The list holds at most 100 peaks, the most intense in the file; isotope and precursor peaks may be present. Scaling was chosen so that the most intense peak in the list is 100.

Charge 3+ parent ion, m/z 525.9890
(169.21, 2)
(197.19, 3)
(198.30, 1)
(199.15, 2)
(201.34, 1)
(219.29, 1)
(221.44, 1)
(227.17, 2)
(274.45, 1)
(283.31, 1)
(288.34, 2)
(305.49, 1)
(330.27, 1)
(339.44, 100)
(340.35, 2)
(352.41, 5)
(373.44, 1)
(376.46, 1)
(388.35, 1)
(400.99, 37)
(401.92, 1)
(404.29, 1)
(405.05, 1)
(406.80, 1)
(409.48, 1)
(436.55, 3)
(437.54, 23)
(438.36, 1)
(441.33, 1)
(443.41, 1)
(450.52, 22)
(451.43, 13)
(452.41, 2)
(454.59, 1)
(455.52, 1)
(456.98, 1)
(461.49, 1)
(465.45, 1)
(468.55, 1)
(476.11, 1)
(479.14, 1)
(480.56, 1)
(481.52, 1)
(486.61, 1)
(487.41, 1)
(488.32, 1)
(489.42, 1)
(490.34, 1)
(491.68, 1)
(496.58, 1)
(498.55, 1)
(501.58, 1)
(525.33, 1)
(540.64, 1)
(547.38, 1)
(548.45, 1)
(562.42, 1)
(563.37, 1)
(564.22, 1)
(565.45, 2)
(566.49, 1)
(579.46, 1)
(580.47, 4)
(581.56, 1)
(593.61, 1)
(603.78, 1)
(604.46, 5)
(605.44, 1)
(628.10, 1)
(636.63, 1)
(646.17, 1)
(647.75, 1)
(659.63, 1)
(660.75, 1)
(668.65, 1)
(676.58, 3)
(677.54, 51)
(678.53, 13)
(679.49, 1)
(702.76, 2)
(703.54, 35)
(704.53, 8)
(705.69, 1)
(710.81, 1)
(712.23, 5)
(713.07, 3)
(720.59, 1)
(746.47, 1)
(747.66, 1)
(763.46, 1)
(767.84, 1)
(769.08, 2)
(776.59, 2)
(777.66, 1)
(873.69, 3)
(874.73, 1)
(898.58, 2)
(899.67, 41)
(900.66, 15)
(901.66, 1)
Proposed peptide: [iTRAQ8plex]-ALDVPVPEK[iTRAQ8plex]
Posterior probability: 99%
Mods: an iTRAQ 8-plex tag on the N-terminus and an iTRAQ 8-plex tag on K9
Error: -2.6 ppm
Matched intensity: 84%
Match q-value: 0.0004
From protein: Fibronectin type III and SPRY domain containing 1-like (Fsd1l, A0A0G2JZ60)
Matched peaks: 451.43: y_1, 580.47: y_2, 677.54: y_3, 339.44: y_3(2+), 873.69: y_5, 437.54: y_5(2+), 604.46: b_3, 703.54: b_4, 352.41: b_4(2+), 400.99: b_5(2+), 899.67: b_6, 450.52: b_6(2+), 452.41: y_1 isotope, 581.56: y_2 isotope, 605.44: b_3 isotope, 678.53: y_3 isotope, 704.53: b_4 isotope, 874.73: y_5 isotope, 900.66: b_6 isotope

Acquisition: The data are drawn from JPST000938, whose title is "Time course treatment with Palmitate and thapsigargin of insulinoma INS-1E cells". Species of origin: Rattus rattus. Conditions of this sample: material: INS-1E insulinoma cells; strain: INS-1E. Peptides were generated by digestion with trypsin. The fragmentation method was CID, and the measurements were made on LTQ Orbitrap Velos. Low-resolution MS/MS; allow 0.5 m/z on fragment masses.